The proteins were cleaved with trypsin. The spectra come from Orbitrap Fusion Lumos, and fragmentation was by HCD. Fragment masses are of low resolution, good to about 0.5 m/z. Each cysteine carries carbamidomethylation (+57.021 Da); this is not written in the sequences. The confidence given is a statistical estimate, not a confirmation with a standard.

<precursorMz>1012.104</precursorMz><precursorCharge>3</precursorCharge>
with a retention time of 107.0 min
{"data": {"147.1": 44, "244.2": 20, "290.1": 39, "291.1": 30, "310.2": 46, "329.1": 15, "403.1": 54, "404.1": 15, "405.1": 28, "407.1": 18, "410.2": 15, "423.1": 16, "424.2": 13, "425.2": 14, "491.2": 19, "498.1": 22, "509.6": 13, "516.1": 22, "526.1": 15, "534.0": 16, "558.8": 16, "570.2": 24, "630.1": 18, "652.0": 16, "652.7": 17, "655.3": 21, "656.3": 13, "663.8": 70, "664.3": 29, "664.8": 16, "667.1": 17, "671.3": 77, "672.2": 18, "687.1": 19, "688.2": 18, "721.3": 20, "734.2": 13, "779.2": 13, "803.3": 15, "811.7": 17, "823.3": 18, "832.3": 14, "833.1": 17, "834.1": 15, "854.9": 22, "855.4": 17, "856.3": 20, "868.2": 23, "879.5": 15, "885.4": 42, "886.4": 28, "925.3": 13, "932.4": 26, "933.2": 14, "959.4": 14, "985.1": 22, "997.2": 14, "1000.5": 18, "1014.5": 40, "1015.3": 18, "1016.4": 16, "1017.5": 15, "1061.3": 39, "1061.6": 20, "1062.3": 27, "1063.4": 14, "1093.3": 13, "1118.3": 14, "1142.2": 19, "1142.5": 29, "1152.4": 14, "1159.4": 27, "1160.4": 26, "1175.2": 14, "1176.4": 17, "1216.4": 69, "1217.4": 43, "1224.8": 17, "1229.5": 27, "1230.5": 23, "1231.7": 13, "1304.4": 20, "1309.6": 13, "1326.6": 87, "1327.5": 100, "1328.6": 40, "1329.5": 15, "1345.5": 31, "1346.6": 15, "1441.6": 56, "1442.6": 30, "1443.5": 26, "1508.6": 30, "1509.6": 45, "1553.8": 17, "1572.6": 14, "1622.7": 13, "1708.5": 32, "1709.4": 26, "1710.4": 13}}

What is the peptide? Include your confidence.
LGHM[+15.9949]ACM[+15.9949]VENECEDPSQETITFLYK
Certainty: very strong, 99%
Other candidates: none close

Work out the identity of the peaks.
y1: 147.1
b3-H2O: 290.1
y2: 310.2
y3: 423.1
b5: 526.1
y4: 570.2
b11++: 652.7
y11++: 663.8
y5: 671.3
y5 isotope: 672.2
y12++: 721.3
b14++: 854.9
y7: 885.4
y7 isotope: 886.4
b8: 932.4
b8 isotope: 933.2
y8: 1014.5
y8 isotope: 1015.3
b9: 1061.3
y9: 1142.5
y19++: 1175.2
y10: 1229.5
y10 isotope: 1230.5
b11: 1304.4
y11-NH3: 1309.6
y11: 1326.6
y12: 1441.6
y12 isotope: 1442.6
b14: 1708.5
b14 isotope: 1709.4

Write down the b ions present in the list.
b5, b8, b9, b11 and b14.

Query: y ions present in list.
y1, y2, y3, y4, y5, y7, y8, y9, y10, y11, y12 and y19.

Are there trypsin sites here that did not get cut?
No.

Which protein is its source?
DNA mismatch repair protein Msh6 (Msh6, P54276), residues 1262 to 1286.